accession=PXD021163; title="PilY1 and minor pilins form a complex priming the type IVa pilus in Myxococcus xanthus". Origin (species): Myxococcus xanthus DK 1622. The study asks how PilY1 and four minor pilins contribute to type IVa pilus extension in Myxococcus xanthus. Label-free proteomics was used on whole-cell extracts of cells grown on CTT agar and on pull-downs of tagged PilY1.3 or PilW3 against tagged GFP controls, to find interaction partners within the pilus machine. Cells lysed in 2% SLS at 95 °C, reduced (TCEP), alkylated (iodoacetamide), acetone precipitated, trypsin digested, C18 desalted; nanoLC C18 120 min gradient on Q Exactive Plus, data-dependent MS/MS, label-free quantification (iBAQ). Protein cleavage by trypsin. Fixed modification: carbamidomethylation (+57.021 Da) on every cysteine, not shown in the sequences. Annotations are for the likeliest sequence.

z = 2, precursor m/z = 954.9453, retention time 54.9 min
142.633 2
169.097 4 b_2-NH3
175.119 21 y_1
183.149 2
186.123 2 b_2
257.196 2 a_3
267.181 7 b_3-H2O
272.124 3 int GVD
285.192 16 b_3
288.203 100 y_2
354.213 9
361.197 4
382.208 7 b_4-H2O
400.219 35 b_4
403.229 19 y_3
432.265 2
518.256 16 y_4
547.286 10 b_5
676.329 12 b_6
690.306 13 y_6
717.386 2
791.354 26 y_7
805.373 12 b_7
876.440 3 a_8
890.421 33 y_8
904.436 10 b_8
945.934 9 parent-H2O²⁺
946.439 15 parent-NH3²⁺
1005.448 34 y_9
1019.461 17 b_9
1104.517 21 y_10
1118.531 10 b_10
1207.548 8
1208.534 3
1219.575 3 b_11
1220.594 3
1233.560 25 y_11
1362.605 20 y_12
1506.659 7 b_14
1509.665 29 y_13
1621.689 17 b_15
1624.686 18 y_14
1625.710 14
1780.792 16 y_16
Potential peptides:
  KGVDFEEVDVTGDDDLR (99%)
PTMs: none; Theoretical neutral mass: 1907.8749 Da; Precursor mass error: +0.6 ppm; Share of listed intensity explained: 92%; Bond coverage: 15 of 16; Protein match: Glutaredoxin (MXAN_4896, Q1D2S0); Protein positions: 25-41; Protein's organism: Myxococcus xanthus; Precursor neutral mass: 1907.876 Da; Residues whose order the peaks leave open: G12-D13